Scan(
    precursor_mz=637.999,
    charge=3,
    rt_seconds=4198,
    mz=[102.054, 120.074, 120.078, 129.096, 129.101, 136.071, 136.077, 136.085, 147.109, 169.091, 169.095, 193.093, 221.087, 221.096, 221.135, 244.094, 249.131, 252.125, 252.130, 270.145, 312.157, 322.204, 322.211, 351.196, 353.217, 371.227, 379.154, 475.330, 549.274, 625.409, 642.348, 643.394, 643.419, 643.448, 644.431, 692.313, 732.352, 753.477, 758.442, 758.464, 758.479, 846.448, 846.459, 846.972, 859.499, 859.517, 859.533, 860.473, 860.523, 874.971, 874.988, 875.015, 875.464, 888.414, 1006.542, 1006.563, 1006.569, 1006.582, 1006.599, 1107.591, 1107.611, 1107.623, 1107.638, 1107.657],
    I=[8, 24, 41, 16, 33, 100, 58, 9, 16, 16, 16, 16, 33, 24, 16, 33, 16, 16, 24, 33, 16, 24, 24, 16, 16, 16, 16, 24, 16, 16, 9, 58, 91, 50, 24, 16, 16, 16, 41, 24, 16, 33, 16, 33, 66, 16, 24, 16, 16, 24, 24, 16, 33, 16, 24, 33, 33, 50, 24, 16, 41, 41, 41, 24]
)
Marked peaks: 475.330 [y4] | 643.419 [y6 +PA] | 322.211 [y6 2+] | 758.442 [y7 +D] | 859.499 [y8 +T] | 1006.563 [y9 +F] | 1107.611 [y10 +T] | 846.448 [y16 2+] | 874.971 [y17 2+ +G] | 221.096 [b2 +YG] | 625.409 [y6-H2O] | 888.414 [b9-H2O] | 244.094 [internal GGE] | 270.145 [internal PAT] | 102.054 [immonium E] | 136.077 [immonium Y]
Leading candidate: YGGELDGLTFTDPATVKK (high, 90%)
Modifications: none | Elemental formula: C86H134N20O29 | Intensity explained: 32% | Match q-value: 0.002 | Protein match: Photosystem II CP47 reaction center protein (psbB, P37255) | Location: 402-419 | Measured neutral mass: 1910.975 Da | Peptide ends: one end was not made by the enzyme

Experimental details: Sample: Chlamydomonas reinhardtii. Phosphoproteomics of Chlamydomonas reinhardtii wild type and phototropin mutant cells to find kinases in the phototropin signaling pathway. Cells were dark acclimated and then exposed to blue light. Protein digestion was performed with trypsin. Tandem mass spectra were obtained on TripleTOF 5600.